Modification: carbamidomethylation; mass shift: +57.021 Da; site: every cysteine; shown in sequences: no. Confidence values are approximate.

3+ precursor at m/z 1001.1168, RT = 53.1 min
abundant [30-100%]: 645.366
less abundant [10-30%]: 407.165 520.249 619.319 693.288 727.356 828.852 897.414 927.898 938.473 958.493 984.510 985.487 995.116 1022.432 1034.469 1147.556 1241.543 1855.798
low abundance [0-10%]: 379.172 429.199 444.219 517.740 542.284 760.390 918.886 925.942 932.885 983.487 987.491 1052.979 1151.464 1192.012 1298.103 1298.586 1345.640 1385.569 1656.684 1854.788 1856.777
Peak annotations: a4 at 379.172 | b4 at 407.165 | b9++ at 517.740 | b5 at 520.249 | b6 at 619.319 | y11++ at 693.288 | y14++ at 828.852 | b8 at 897.414 | y16-H2O++ at 918.886 | b17++ at 925.942 | y16++ at 927.898 | parent-H2O+++ at 995.116 | y8 at 1022.432 | b9 at 1034.469 | y18++ at 1052.979 | b10 at 1147.556 | y9 at 1151.464 | y20++ at 1192.012 | y21++ at 1241.543 | y22++ at 1298.103 | b12 at 1345.640 | y11 at 1385.569 | y14 at 1656.684 | y16 at 1854.788 | y16 isotope at 1855.798
Rank 1: [Delta:H(2)C(2)]-EGGHIVYDHLPTPSSPHESENEECVR
Match confidence: 35%
Measured neutral mass: 3000.329 Da

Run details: Sample source (organism): Mus musculus. Experimental condition: strain: C57BL/6; material: jejunum enterocytes. The peptides come from proteins digested with trypsin. For these spectra the fragmentation method was HCD.